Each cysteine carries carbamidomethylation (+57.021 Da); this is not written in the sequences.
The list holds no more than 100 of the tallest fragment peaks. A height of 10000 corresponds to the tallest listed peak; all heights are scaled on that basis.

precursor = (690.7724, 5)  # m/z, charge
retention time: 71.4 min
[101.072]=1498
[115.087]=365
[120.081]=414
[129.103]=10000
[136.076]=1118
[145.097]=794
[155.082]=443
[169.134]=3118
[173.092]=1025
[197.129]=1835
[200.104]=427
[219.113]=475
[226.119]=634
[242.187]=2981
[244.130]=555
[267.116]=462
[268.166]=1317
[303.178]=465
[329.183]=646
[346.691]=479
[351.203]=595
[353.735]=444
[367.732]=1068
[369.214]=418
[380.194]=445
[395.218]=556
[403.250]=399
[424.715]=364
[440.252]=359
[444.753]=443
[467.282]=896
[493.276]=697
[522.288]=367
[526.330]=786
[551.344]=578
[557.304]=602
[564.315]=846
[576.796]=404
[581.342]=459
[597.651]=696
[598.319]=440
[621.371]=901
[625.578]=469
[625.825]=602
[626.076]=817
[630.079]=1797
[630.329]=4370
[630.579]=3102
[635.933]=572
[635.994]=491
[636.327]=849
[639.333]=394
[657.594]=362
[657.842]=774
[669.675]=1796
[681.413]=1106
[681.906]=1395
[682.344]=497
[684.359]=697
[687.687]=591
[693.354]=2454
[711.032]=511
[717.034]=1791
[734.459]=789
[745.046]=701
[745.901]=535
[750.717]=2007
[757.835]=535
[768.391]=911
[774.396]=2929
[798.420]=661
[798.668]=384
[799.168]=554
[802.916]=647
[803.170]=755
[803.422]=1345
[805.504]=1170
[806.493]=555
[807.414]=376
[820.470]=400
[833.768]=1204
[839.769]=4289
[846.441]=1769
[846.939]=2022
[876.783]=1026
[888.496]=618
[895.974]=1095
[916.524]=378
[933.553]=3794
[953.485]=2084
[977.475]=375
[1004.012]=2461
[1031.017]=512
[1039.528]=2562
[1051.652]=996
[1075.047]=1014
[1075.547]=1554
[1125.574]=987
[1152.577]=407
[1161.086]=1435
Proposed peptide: LKPPANIAQPVATAATDVSNGTVKKESSNKEGAR (0.99)
Mods: none
Error: -0.5 ppm
Protein's organism: Homo sapiens
Stretches of unproven order: L1-K2, P3-N6, G21-E26, S27-E31, G32-R34
Peak identities:
| m/z | ion |
|---|---|
| 101.072 | imm(Q) |
| 145.097 | internal-AT-CO |
| 155.082 | internal-AT-H2O |
| 169.134 | internal-PV-CO |
| 173.092 | internal-AT |
| 197.129 | internal-PV |
| 200.104 | internal-AQ |
| 226.119 | internal-QP |
| 242.187 | b2 |
| 244.130 | internal-ATA |
| 268.166 | internal-PVA |
| 303.178 | y3 |
| 367.732 | b7++ |
| 369.214 | internal-PVAT |
| 380.194 | internal-PPAN |
| 403.250 | b8++ |
| 424.715 | y8++ |
| 440.252 | internal-PVATA |
| 467.282 | b9++ |
| 493.276 | internal-PPANI |
| 564.315 | internal-PPANIA |
| 597.651 | y17+++ |
| 621.371 | b6 |
| 635.994 | y18+++ |
| 636.327 | y18+++ iso1 |
| 669.675 | y19+++ |
| 693.354 | y20+++ |
| 717.034 | y21+++ |
| 734.459 | b7 |
| 745.901 | y14++ |
| 750.717 | y22+++ |
| 774.396 | y23+++ |
| 802.916 | y15++ |
| 807.414 | y24+++ |
| 839.769 | y25+++ |
| 846.441 | y16++ |
| 846.939 | y16++ iso1 |
| 895.974 | y17++ |
| 916.524 | b9-NH3 |
| 933.553 | b9 |
| 953.485 | y18++ |
| 1004.012 | y19++ |
| 1031.017 | y20-NH3++ |
| 1039.528 | y20++ |
| 1075.047 | y21++ |
| 1075.547 | y21++ iso1 |
| 1125.574 | y22++ |
| 1152.577 | y23-NH3++ |
| 1161.086 | y23++ |

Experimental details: The sample was obtained from Homo sapiens. Sample conditions: strain: K562; material: cytoplasmic fraction; extract: total protein; method: nanoLC-MS/MS Q Exactive Plus, data-dependent. The peptides result from digestion with trypsin. Fragmentation type: HCD.